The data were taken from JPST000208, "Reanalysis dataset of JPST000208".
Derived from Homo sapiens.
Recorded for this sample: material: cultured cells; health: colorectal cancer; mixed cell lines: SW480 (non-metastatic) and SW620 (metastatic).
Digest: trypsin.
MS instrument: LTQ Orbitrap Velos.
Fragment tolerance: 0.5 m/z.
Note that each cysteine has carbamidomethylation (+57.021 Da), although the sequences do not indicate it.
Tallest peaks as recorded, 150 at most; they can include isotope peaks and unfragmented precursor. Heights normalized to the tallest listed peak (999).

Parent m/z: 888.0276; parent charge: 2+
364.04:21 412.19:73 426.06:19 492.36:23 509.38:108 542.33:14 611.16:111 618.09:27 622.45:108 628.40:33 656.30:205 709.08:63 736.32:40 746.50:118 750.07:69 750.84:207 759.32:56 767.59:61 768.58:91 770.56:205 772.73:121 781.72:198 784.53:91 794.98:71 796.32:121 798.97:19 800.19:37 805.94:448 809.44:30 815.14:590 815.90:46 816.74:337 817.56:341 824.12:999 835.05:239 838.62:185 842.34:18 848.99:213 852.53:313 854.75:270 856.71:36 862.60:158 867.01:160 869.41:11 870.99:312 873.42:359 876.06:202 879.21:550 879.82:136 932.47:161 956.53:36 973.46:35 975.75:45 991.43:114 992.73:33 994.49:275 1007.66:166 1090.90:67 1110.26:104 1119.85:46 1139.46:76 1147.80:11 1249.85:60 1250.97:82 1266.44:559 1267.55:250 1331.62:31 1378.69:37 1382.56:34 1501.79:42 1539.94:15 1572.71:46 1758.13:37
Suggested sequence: RGLVMVKPGSIKPHQK, confident, 98%
Chemical formula: C79H139N25O19S | Monoisotopic mass: 1774.0400 Da | Cleavages seen: 7 of 15 | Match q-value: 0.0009 | From protein: Elongation factor Tu, mitochondrial (TUFM, P49411) | Order not shown by the fragments: R1-G2, L3-V6, P8-K12
Fragment matches: 412.19 [y3+] | 492.36 [y4-NH3+] | 509.38 [y4+] | 628.40 [a6+] | 656.30 [b6+] | 750.84 [b14++] | 767.59 [b7-NH3+] | 781.72 [y14++] | 784.53 [b7+] | 815.14 [b15++] | 879.21 [precursor-H2O++] | 879.82 [precursor-NH3++] | 973.46 [y9-H2O+] | 991.43 [y9+] | 1007.66 [b10-H2O+] | 1249.85 [b12-NH3+] | 1266.44 [b12+] | 1267.55 [b12+ 13C] | 1331.62 [y12-H2O+]